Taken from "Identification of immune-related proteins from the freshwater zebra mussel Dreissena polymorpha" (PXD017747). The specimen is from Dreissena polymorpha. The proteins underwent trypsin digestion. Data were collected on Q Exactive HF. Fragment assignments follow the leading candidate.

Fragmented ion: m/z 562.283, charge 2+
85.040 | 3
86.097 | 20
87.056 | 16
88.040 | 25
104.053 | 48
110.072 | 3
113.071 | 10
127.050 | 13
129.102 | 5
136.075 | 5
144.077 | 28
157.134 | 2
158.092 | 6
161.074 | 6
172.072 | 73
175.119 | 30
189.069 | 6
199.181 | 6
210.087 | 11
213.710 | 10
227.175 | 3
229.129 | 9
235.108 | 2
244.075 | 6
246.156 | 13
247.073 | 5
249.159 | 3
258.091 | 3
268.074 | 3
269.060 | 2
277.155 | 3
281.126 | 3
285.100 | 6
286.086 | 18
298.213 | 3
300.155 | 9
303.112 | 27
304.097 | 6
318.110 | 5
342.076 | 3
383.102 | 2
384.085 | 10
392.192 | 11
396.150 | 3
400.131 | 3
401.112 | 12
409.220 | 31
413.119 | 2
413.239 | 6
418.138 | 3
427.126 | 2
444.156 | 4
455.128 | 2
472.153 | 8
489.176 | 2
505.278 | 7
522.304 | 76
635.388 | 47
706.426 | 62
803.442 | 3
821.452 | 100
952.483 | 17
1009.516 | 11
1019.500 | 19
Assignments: 175.12 -> y1 +R; 246.16 -> y2 +A; 409.22 -> y3 +Y; 522.30 -> y4 +L; 635.39 -> y5 +I; 706.43 -> y6 +A; 821.45 -> y7 +D; 1009.52 -> y9 +GM; 172.07 -> b2 +NG; 303.11 -> b3 +M; 418.14 -> b4 +D; 489.18 -> b5 +A; 158.09 -> y1-NH3; 229.13 -> y2-NH3; 392.19 -> y3-NH3; 505.28 -> y4-NH3; 803.44 -> y7-H2O; 285.10 -> b3-H2O; 286.09 -> b3-NH3; 400.13 -> b4-H2O; 401.11 -> b4-NH3; 472.15 -> b5-NH3; 87.06 -> a1; 144.08 -> a2; 161.07 -> int(GM-CO); 189.07 -> int(GM); 199.18 -> int(IL-CO); 227.18 -> int(IL); 235.11 -> int(YA); 247.07 -> int(MD); 249.16 -> int(LY-CO); 277.16 -> int(LY); 298.21 -> int(AIL); 300.16 -> int(DAI); 304.10 -> int(GMD); 318.11 -> int(MDA); 413.24 -> int(DAIL); 86.10 -> imm L/I; 88.04 -> imm D; 104.05 -> imm M; 136.08 -> imm Y
Best hit: NGMDAILYAR - secure
Chemical formula: C48H78N14O15S
Monoisotopic mass: 1122.5492 Da
Backbone bonds with an ion: 9 of 9